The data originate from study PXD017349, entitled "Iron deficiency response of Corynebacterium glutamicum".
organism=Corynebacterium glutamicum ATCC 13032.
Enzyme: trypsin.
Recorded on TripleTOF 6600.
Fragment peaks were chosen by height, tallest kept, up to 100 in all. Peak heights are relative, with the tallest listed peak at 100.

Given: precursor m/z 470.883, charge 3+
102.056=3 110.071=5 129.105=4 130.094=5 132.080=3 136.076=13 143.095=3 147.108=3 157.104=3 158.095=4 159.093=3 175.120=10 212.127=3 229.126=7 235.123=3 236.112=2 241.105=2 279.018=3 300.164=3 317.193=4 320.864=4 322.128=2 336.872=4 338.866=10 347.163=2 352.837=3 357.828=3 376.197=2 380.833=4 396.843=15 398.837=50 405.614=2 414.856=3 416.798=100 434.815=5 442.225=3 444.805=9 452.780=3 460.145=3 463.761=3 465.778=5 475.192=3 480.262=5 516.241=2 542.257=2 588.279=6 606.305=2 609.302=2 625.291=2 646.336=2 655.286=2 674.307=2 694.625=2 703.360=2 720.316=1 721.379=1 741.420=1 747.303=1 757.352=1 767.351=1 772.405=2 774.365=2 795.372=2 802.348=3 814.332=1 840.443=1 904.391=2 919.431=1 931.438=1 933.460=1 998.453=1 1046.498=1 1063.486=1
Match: WRDSAGEEYAAR - probable
Calculated mass: 1409.6324 Da | Share of listed intensity explained: 16% | Bond coverage: 5 of 11 | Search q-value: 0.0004 | Protein's organism: Corynebacterium glutamicum | Measured neutral mass: 1409.627 Da
Annotated peaks:
136.076 imm. Y
175.120 y1
229.126 y2-NH3
480.262 y4
317.193 y3
158.095 y1-NH3
159.093 imm. W
802.348 b7
300.164 y3-NH3
102.056 imm. E
609.302 y5
655.286 b6-H2O
795.372 y7